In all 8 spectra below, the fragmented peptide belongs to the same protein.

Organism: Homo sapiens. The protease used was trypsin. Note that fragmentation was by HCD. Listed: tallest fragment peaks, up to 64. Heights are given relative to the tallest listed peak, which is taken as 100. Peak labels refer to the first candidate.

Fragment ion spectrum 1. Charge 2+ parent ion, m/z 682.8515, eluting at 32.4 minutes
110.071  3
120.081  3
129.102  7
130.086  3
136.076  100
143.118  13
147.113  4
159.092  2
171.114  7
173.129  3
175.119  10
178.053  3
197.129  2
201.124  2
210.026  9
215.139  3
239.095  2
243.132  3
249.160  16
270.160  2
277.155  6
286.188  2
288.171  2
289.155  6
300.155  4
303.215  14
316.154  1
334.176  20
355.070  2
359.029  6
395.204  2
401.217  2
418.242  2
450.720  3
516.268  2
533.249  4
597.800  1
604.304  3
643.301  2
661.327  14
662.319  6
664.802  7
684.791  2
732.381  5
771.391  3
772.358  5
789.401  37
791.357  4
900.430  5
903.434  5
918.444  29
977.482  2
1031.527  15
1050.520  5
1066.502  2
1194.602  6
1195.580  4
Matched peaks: [(147.113, "y1+"), (303.215, "y2+"), (418.242, "y3+"), (732.381, "y6+"), (789.401, "y7+"), (395.204, "y7++"), (918.444, "y8+"), (1031.527, "y9+"), (516.268, "y9++"), (1194.602, "y10+"), (597.800, "y10++"), (171.114, "b2+"), (334.176, "b3+"), (129.102, "y1-H2O+"), (130.086, "y1-NH3+"), (286.188, "y2-NH3+"), (401.217, "y3-NH3+"), (771.391, "y7-H2O+"), (900.430, "y8-H2O+"), (450.720, "y8-H2O++"), (143.118, "a2+"), (249.160, "int. LY-CO"), (277.155, "int. LY"), (300.155, "int. LEG"), (136.076, "Y immonium"), (159.092, "W immonium")]
Putative peptide: GLYLEGAGWDRK (very strong, 99%)

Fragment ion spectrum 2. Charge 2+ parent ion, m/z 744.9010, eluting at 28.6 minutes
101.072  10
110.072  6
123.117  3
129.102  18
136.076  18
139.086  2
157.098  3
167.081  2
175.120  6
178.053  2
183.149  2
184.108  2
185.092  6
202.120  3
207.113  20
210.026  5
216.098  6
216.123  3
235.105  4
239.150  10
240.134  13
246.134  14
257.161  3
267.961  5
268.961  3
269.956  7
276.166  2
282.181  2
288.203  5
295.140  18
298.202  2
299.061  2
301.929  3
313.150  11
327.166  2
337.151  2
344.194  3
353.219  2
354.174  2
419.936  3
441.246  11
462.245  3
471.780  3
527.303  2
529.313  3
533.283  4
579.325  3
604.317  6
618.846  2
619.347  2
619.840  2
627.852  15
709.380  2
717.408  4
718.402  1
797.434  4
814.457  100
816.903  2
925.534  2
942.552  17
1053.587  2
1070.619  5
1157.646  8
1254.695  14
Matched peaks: [(175.120, "y1+"), (276.166, "y2+"), (462.245, "y3+"), (533.283, "y4+"), (604.317, "y5+"), (717.408, "y6+"), (814.457, "y7+"), (942.552, "y8+"), (471.780, "y8++"), (1070.619, "y9+"), (1157.646, "y10+"), (579.325, "y10++"), (1254.695, "y11+"), (627.852, "y11++"), (709.380, "y12++"), (235.105, "b2+"), (797.434, "y7-NH3+"), (925.534, "y8-NH3+"), (1053.587, "y9-NH3+"), (618.846, "y11-H2O++"), (207.113, "a2+"), (157.098, "int. PS-CO"), (167.081, "int. PS-H2O"), (185.092, "int. PS"), (216.098, "int. SQ"), (257.161, "int. QK"), (282.181, "int. PLA"), (295.140, "int. PSQ-H2O"), (313.150, "int. PSQ"), (344.194, "int. SQK"), (353.219, "int. PLAA"), (441.246, "int. PSQK"), (101.072, "Q immonium"), (136.076, "Y immonium"), (619.347, "y11-H2O++ M+1")]
Putative peptide: AYPSQKPLAAWTR (very strong, 99%)

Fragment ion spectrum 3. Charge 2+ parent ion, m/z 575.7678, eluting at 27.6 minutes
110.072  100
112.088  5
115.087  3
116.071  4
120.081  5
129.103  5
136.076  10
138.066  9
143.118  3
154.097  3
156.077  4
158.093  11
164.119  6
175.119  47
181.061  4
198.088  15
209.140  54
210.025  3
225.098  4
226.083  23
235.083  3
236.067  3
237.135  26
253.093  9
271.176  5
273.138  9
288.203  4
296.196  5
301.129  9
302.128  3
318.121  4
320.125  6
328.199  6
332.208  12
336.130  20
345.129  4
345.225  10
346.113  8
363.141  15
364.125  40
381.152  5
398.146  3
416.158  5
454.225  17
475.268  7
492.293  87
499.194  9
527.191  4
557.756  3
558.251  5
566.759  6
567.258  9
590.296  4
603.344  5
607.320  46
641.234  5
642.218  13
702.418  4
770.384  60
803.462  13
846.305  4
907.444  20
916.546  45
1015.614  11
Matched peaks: [(175.119, "y1+"), (288.203, "y2+"), (345.225, "y3+"), (492.293, "y4+"), (607.320, "y5+"), (770.384, "y6+"), (907.444, "y7+"), (454.225, "y7++"), (381.152, "b3+"), (158.093, "y1-NH3+"), (271.176, "y2-NH3+"), (328.199, "y3-NH3+"), (475.268, "y4-NH3+"), (590.296, "y5-NH3+"), (226.083, "b2-H2O+"), (363.141, "b3-H2O+"), (364.125, "b3-NH3+"), (527.191, "b4-NH3+"), (641.234, "b5-H2O+"), (642.218, "b5-NH3+"), (846.305, "b7-NH3+"), (566.759, "precursor-H2O++"), (567.258, "precursor-NH3++"), (225.098, "int. DH-CO"), (253.093, "int. DH"), (301.129, "int. HY"), (320.125, "int. DFG"), (416.158, "int. DHY"), (110.072, "H immonium"), (112.088, "R-NH3 immonium"), (120.081, "F immonium"), (136.076, "Y immonium")]
Putative peptide: QDHYDFGLR (very strong, 99%)

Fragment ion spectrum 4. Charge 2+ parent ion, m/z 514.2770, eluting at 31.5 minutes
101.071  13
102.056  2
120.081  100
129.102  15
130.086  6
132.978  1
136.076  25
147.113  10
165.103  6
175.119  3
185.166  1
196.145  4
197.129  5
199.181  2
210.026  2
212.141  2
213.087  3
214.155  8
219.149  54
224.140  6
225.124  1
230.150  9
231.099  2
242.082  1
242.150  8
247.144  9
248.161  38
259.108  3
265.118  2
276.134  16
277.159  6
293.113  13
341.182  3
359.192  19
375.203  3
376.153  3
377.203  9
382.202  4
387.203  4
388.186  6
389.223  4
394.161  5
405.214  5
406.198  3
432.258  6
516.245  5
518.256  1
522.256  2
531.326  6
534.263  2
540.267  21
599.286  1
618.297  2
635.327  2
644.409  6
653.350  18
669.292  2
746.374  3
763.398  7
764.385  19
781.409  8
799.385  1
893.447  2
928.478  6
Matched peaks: [(147.113, "y1+"), (248.161, "y2+"), (377.203, "y3+"), (540.267, "y4+"), (653.350, "y5+"), (781.409, "y6+"), (928.478, "y7+"), (247.144, "b2+"), (375.203, "b3+"), (129.102, "y1-H2O+"), (130.086, "y1-NH3+"), (230.150, "y2-H2O+"), (359.192, "y3-H2O+"), (522.256, "y4-H2O+"), (763.398, "y6-H2O+"), (764.385, "y6-NH3+"), (382.202, "y6-H2O++"), (219.149, "a2+"), (213.087, "int. ET-H2O"), (214.155, "int. QL-CO"), (231.099, "int. ET"), (242.150, "int. QL"), (265.118, "int. YE-CO"), (276.134, "int. FQ"), (293.113, "int. YE"), (376.153, "int. YET-H2O"), (388.186, "int. LYE-H2O"), (394.161, "int. YET"), (405.214, "int. QLY"), (406.198, "int. LYE"), (101.071, "Q immonium"), (102.056, "E immonium"), (120.081, "F immonium"), (136.076, "Y immonium")]
Putative peptide: VFQLYETK (very strong, 99%)

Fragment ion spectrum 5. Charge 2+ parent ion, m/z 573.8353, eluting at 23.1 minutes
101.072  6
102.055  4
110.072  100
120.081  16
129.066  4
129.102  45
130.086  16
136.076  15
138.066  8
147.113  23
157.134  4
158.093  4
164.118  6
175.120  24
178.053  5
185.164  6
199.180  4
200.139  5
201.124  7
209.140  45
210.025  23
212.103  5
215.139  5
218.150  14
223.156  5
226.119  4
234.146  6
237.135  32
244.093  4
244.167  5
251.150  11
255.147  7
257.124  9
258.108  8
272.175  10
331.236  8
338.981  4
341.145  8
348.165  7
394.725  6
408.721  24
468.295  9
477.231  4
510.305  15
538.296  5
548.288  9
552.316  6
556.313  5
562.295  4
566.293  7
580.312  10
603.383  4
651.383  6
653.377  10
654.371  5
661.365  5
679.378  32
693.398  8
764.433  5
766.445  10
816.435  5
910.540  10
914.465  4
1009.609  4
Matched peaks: [(147.113, "y1+"), (218.150, "y2+"), (331.236, "y3+"), (468.295, "y4+"), (910.540, "y8+"), (1009.609, "y9+"), (237.135, "b2+"), (566.293, "b5+"), (679.378, "b6+"), (816.435, "b7+"), (408.721, "b7++"), (129.102, "y1-H2O+"), (130.086, "y1-NH3+"), (200.139, "y2-H2O+"), (201.124, "y2-NH3+"), (348.165, "b3-H2O+"), (548.288, "b5-H2O+"), (661.365, "b6-H2O+"), (209.140, "a2+"), (538.296, "a5+"), (651.383, "a6+"), (223.156, "int. LH-CO"), (251.150, "int. LH"), (102.055, "E immonium"), (110.072, "H immonium")]
Putative peptide: HVESILHLAK (very strong, 99%)

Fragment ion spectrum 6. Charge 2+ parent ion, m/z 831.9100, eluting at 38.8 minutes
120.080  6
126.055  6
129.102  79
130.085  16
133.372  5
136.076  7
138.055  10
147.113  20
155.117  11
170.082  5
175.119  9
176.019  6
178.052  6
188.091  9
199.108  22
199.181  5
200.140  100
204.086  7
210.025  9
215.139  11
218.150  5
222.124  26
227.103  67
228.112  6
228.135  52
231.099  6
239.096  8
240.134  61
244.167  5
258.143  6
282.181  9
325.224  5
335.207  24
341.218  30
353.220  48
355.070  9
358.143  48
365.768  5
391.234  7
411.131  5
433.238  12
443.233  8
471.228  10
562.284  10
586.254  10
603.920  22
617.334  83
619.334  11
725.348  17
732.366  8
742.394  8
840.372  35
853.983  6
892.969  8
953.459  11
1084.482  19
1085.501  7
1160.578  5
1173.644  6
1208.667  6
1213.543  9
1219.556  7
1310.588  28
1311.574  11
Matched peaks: [(147.113, "y1+"), (433.238, "y4+"), (562.284, "y5+"), (725.348, "y6+"), (840.372, "y7+"), (953.459, "y8+"), (1213.543, "y10+"), (1310.588, "y11+"), (240.134, "b2+"), (353.220, "b3+"), (129.102, "y1-H2O+"), (130.085, "y1-NH3+"), (258.143, "y2-NH3+"), (222.124, "b2-H2O+"), (335.207, "b3-H2O+"), (325.224, "a3+"), (358.143, "int. PEM"), (471.228, "int. IPEM"), (586.254, "int. PEMID"), (136.076, "Y immonium")]
Putative peptide: [Gln->pyro-Glu]-QKIPEMIDYEGTQK (very strong, 99%)

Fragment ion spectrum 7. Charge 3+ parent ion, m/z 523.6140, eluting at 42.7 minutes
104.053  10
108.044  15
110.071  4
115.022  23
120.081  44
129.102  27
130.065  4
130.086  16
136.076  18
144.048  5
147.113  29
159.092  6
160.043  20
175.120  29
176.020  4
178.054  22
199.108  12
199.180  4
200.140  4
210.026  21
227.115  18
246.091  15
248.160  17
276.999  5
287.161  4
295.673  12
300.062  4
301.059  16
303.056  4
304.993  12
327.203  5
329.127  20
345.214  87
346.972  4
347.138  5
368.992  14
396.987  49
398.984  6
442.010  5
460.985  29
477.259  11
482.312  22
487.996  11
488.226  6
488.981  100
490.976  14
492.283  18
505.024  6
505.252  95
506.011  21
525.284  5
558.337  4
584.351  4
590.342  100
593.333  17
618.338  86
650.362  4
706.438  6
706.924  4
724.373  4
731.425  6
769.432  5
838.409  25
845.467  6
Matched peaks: [(147.113, "y1+"), (248.160, "y2+"), (345.214, "y3+"), (492.283, "y4+"), (593.333, "y5+"), (724.373, "y6+"), (838.409, "y7+"), (505.252, "b4+"), (618.338, "b5+"), (731.425, "b6+"), (845.467, "b7+"), (129.102, "y1-H2O+"), (130.086, "y1-NH3+"), (327.203, "y3-H2O+"), (227.115, "b2-NH3+"), (488.226, "b4-NH3+"), (477.259, "a4+"), (590.342, "a5+"), (329.127, "int. NMT-H2O"), (347.138, "int. NMT"), (104.053, "M immonium"), (120.081, "F immonium")]
Putative peptide: SRFNIINMTFPTK (very strong, 99%)

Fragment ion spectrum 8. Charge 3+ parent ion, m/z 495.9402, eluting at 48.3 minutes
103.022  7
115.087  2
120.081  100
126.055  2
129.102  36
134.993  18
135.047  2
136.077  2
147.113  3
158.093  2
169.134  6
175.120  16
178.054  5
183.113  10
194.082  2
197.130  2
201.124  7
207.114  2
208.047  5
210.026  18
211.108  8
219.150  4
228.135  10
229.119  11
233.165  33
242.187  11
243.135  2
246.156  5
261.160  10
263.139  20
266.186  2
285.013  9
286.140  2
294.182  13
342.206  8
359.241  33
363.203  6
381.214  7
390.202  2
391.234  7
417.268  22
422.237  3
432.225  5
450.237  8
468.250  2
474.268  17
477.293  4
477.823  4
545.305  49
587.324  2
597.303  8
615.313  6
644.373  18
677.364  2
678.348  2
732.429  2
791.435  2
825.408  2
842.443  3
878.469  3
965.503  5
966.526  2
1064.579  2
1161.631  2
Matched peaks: [(175.120, "y1+"), (246.156, "y2+"), (359.241, "y3+"), (474.268, "y4+"), (545.305, "y5+"), (644.373, "y6+"), (791.435, "y7+"), (878.469, "y8+"), (965.503, "y9+"), (1064.579, "y10+"), (1161.631, "y11+"), (228.135, "b2+"), (422.237, "b4+"), (842.443, "b8+"), (158.093, "y1-NH3+"), (211.108, "b2-NH3+"), (677.364, "b7-H2O+"), (678.348, "b7-NH3+"), (825.408, "b8-NH3+"), (169.134, "int. PV-CO"), (197.130, "int. PV"), (201.124, "int. DI-CO"), (229.119, "int. DI"), (286.140, "int. VAD"), (294.182, "int. PPV"), (381.214, "int. PPVS"), (468.250, "int. PPVSS"), (615.313, "int. PPVSSF"), (120.081, "F immonium")]
Putative peptide: LNPPVSSFVADIAR (very strong, 99%)

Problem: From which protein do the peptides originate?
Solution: Dynein axonemal heavy chain 2 (DNAH2, Q9P225).